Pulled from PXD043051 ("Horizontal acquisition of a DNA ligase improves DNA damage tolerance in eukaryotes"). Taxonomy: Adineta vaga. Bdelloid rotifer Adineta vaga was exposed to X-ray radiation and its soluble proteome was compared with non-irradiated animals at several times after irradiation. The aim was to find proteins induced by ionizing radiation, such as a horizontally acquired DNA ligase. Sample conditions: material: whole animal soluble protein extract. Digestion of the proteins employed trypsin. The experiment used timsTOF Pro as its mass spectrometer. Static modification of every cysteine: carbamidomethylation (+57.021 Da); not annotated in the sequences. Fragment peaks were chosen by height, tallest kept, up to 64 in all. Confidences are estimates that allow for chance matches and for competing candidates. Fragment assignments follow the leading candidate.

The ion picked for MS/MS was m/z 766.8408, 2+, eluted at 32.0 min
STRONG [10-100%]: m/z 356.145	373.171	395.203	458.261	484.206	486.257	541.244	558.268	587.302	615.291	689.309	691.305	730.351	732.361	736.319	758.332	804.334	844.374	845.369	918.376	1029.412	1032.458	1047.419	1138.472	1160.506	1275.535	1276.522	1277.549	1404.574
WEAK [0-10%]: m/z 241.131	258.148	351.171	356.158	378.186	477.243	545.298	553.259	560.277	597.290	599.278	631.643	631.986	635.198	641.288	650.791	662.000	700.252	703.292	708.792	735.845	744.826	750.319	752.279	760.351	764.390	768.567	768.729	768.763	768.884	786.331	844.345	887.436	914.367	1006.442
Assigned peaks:
b2	258.148
b3-NH3	356.145
b3	373.171
y3	395.203
a4	458.261
b4	486.257
y4-NH3	541.244
y4	558.268
a5	587.302
b5-H2O	597.290
b5	615.291
y5	689.309
precursor-NH3++	758.332
y6-H2O	786.331
y6	804.334
b7	844.374
y7	918.376
y8-H2O	1029.412
y8	1047.419
b9	1138.472
y9	1160.506
y10	1275.535
y11	1404.574
Candidate: KEDIENDMYGYR
Certainty: 99%
Error: +3.7 ppm
Matched intensity: 68%
Cleavages seen: 9 of 11
Measured neutral mass: 1531.667 Da
Stretches of unproven order: G10-R12